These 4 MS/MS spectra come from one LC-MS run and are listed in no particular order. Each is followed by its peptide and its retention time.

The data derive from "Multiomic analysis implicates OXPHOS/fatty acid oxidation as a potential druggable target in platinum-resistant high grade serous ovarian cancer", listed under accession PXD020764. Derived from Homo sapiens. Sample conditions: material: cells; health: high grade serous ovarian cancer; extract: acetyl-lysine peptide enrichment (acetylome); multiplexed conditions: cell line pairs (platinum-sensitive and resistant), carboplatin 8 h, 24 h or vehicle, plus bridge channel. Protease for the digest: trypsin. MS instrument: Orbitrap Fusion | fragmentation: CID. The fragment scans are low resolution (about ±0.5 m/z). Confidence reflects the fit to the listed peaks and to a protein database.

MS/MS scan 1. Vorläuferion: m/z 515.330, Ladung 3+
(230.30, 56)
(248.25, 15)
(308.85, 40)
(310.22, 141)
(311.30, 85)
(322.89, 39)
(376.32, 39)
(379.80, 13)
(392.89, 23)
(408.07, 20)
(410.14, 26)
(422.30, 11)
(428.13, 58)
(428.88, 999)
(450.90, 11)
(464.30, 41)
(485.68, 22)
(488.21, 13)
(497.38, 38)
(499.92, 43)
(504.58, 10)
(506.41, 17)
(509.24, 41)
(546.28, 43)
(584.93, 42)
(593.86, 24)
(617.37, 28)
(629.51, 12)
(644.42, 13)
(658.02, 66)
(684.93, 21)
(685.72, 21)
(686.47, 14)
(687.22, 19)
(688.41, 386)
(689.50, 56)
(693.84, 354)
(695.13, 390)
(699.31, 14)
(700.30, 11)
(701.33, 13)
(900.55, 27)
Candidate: (tmt)-GK(tmt)PDAAK(ac)K(tmt)
Probability: 0.99
Fragment assignments:
(230.30, 56) [?]
(248.25, 15) [?]
(308.85, 40) [?]
(310.22, 141) [?]
(311.30, 85) [?]
(322.89, 39) [b2++]
(376.32, 39) [y1]
(379.80, 13) [?]
(392.89, 23) [?]
(408.07, 20) [?]
(410.14, 26) [?]
(422.30, 11) [?]
(428.13, 58) [?]
(428.88, 999) [b4++]
(450.90, 11) [?]
(464.30, 41) [b5++]
(485.68, 22) [?]
(488.21, 13) [?]
(497.38, 38) [?]
(499.92, 43) [b6++]
(504.58, 10) [?]
(506.41, 17) [?]
(509.24, 41) [?]
(546.28, 43) [y2]
(584.93, 42) [b7++]
(593.86, 24) [?]
(617.37, 28) [y3]
(629.51, 12) [?]
(644.42, 13) [b2]
(658.02, 66) [?]
(684.93, 21) [?]
(685.72, 21) [?]
(686.47, 14) [?]
(687.22, 19) [?]
(688.41, 386) [y4]
(689.50, 56) [y4 isotope]
(693.84, 354) [?]
(695.13, 390) [?]
(699.31, 14) [?]
(700.30, 11) [?]
(701.33, 13) [?]
(900.55, 27) [y6]
tR = 19.0 min

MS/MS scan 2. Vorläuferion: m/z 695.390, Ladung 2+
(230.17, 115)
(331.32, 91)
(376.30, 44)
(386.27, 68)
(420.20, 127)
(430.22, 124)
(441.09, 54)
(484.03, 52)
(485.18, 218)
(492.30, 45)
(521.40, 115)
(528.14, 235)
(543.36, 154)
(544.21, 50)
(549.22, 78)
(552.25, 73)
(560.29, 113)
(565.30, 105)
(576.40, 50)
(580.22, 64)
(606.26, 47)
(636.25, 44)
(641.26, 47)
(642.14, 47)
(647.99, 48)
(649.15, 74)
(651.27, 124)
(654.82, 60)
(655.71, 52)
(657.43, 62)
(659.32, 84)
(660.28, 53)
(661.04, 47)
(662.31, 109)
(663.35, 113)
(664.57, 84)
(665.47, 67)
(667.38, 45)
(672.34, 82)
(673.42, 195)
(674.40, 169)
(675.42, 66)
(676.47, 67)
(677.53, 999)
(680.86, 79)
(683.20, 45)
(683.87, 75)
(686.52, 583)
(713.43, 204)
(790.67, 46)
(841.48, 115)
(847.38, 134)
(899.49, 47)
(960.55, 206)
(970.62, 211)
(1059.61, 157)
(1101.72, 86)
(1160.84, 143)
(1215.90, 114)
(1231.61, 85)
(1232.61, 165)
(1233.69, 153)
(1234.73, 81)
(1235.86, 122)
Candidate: (tmt)-TVLK(ac)QEMNR
Probability: 0.99
Fragment assignments:
(230.17, 115) [?]
(331.32, 91) [b1]
(376.30, 44) [?]
(386.27, 68) [?]
(420.20, 127) [y3]
(430.22, 124) [b2]
(441.09, 54) [?]
(484.03, 52) [?]
(485.18, 218) [?]
(492.30, 45) [?]
(521.40, 115) [y8-H2O++]
(528.14, 235) [?]
(543.36, 154) [b3]
(544.21, 50) [b3 isotope]
(549.22, 78) [y4]
(552.25, 73) [?]
(560.29, 113) [?]
(565.30, 105) [?]
(576.40, 50) [?]
(580.22, 64) [?]
(606.26, 47) [?]
(636.25, 44) [?]
(641.26, 47) [?]
(642.14, 47) [?]
(647.99, 48) [?]
(649.15, 74) [?]
(651.27, 124) [?]
(654.82, 60) [?]
(655.71, 52) [?]
(657.43, 62) [?]
(659.32, 84) [y5-H2O]
(660.28, 53) [?]
(661.04, 47) [?]
(662.31, 109) [?]
(663.35, 113) [?]
(664.57, 84) [?]
(665.47, 67) [?]
(667.38, 45) [?]
(672.34, 82) [?]
(673.42, 195) [?]
(674.40, 169) [?]
(675.42, 66) [?]
(676.47, 67) [?]
(677.53, 999) [y5]
(680.86, 79) [?]
(683.20, 45) [?]
(683.87, 75) [?]
(686.52, 583) [prec-H2O++]
(713.43, 204) [b4]
(790.67, 46) [?]
(841.48, 115) [b5]
(847.38, 134) [y6]
(899.49, 47) [?]
(960.55, 206) [y7]
(970.62, 211) [b6]
(1059.61, 157) [y8]
(1101.72, 86) [b7]
(1160.84, 143) [?]
(1215.90, 114) [?]
(1231.61, 85) [?]
(1232.61, 165) [?]
(1233.69, 153) [?]
(1234.73, 81) [?]
(1235.86, 122) [?]
tR = 42.4 min

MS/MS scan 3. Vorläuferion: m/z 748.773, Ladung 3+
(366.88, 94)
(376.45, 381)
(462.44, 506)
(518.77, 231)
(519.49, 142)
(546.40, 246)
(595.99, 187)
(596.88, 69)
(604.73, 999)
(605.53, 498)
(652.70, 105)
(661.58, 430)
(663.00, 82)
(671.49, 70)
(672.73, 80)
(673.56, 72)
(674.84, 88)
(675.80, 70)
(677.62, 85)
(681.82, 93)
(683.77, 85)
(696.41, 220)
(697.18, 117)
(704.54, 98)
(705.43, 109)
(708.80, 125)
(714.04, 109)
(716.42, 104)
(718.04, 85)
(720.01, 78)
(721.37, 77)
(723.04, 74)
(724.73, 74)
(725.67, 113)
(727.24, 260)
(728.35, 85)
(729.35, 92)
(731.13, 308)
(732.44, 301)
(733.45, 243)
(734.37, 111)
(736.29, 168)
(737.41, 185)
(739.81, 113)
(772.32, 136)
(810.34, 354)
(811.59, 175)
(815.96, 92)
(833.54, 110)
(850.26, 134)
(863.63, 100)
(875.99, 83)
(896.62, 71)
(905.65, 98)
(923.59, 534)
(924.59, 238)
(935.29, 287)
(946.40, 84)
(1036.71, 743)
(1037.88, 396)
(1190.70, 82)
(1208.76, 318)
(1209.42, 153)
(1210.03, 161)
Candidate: (tmt)-VGVDPLIIPTDYWK(ac)K(tmt)
Probability: 0.99
Fragment assignments:
(366.88, 94) [y3++]
(376.45, 381) [y1]
(462.44, 506) [b7++]
(518.77, 231) [b8++]
(519.49, 142) [?]
(546.40, 246) [y2]
(595.99, 187) [y7-H2O++]
(596.88, 69) [?]
(604.73, 999) [y7++]
(605.53, 498) [?]
(652.70, 105) [?]
(661.58, 430) [y8++]
(663.00, 82) [?]
(671.49, 70) [?]
(672.73, 80) [?]
(673.56, 72) [?]
(674.84, 88) [?]
(675.80, 70) [?]
(677.62, 85) [?]
(681.82, 93) [?]
(683.77, 85) [?]
(696.41, 220) [?]
(697.18, 117) [?]
(704.54, 98) [?]
(705.43, 109) [?]
(708.80, 125) [?]
(714.04, 109) [?]
(716.42, 104) [?]
(718.04, 85) [y9++]
(720.01, 78) [?]
(721.37, 77) [?]
(723.04, 74) [?]
(724.73, 74) [?]
(725.67, 113) [?]
(727.24, 260) [?]
(728.35, 85) [?]
(729.35, 92) [?]
(731.13, 308) [?]
(732.44, 301) [y3]
(733.45, 243) [?]
(734.37, 111) [?]
(736.29, 168) [?]
(737.41, 185) [?]
(739.81, 113) [?]
(772.32, 136) [?]
(810.34, 354) [?]
(811.59, 175) [?]
(815.96, 92) [?]
(833.54, 110) [?]
(850.26, 134) [b13++]
(863.63, 100) [?]
(875.99, 83) [?]
(896.62, 71) [?]
(905.65, 98) [?]
(923.59, 534) [b7]
(924.59, 238) [b7 isotope]
(935.29, 287) [b14++]
(946.40, 84) [?]
(1036.71, 743) [b8]
(1037.88, 396) [b8 isotope]
(1190.70, 82) [y7-H2O]
(1208.76, 318) [y7]
(1209.42, 153) [?]
(1210.03, 161) [?]
tR = 146.8 min

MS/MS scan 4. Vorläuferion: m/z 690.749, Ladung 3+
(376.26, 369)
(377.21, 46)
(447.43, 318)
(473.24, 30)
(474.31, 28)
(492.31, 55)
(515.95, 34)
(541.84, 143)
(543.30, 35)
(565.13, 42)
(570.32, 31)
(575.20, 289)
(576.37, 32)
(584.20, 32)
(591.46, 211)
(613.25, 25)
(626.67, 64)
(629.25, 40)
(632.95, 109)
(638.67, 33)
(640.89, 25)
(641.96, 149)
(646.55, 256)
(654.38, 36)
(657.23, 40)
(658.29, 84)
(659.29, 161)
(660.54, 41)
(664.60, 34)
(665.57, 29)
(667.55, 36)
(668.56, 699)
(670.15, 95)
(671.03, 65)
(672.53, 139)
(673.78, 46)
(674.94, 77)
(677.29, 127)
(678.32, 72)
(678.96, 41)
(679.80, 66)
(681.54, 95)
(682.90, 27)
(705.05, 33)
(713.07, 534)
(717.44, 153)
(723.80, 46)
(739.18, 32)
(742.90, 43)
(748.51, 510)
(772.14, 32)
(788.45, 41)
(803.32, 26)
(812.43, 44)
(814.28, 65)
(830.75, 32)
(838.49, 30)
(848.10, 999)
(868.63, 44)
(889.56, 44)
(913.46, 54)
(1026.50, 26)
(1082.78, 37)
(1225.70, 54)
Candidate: (tmt)-GTISAPGK(ac)VVTAAAQAK(tmt)
Probability: 0.99
Fragment assignments:
(376.26, 369) [y1]
(377.21, 46) [y1 isotope]
(447.43, 318) [y2]
(473.24, 30) [a3]
(474.31, 28) [?]
(492.31, 55) [b8++]
(515.95, 34) [?]
(541.84, 143) [b9++]
(543.30, 35) [?]
(565.13, 42) [?]
(570.32, 31) [b4-H2O]
(575.20, 289) [y3]
(576.37, 32) [y3 isotope]
(584.20, 32) [?]
(591.46, 211) [b10++]
(613.25, 25) [?]
(626.67, 64) [?]
(629.25, 40) [?]
(632.95, 109) [b11-H2O++]
(638.67, 33) [?]
(640.89, 25) [?]
(641.96, 149) [b11++]
(646.55, 256) [y4]
(654.38, 36) [?]
(657.23, 40) [?]
(658.29, 84) [y11++]
(659.29, 161) [b5]
(660.54, 41) [?]
(664.60, 34) [?]
(665.57, 29) [?]
(667.55, 36) [?]
(668.56, 699) [b12-H2O++]
(670.15, 95) [?]
(671.03, 65) [?]
(672.53, 139) [?]
(673.78, 46) [?]
(674.94, 77) [?]
(677.29, 127) [b12++]
(678.32, 72) [?]
(678.96, 41) [?]
(679.80, 66) [?]
(681.54, 95) [?]
(682.90, 27) [?]
(705.05, 33) [?]
(713.07, 534) [b13++]
(717.44, 153) [y5]
(723.80, 46) [?]
(739.18, 32) [?]
(742.90, 43) [?]
(748.51, 510) [b14++]
(772.14, 32) [?]
(788.45, 41) [y6]
(803.32, 26) [?]
(812.43, 44) [b15++]
(814.28, 65) [?]
(830.75, 32) [?]
(838.49, 30) [?]
(848.10, 999) [b16++]
(868.63, 44) [?]
(889.56, 44) [y7]
(913.46, 54) [?]
(1026.50, 26) [?]
(1082.78, 37) [b9]
(1225.70, 54) [?]
tR = 78.9 min